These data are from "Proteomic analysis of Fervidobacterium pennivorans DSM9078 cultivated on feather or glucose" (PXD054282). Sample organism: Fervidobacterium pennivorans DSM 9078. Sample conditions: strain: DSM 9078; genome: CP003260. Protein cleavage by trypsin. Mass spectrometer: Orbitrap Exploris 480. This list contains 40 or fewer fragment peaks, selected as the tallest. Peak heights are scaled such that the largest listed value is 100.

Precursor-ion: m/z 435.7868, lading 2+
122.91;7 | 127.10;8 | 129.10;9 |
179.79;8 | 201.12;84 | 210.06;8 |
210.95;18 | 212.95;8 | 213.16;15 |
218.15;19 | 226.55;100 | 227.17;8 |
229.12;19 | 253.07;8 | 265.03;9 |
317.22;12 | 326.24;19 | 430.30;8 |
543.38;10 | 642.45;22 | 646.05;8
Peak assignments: y2 at 218.15; y3 at 317.22; y4 at 430.30; y5 at 543.38; y6 at 642.45; b2 at 229.12; y1-H2O at 129.10; a2 at 201.12; internal-IV at 213.16; internal-IL at 227.17; internal-IVI at 326.24
Suggested sequence: DIVILVAK
Probability: 99%
Runners-up: none
Mods: none
Calculated monoisotopic mass: 869.5586 Da
Matched intensity: 55%
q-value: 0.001
Source protein: Amino acid/amide ABC transporter substrate-binding protein, HAAT family (Ferpe_1258, H9UCU5)
Protein positions: 351-358
Protein's organism: Fervidobacterium pennivorans
Measured neutral mass: 869.559 Da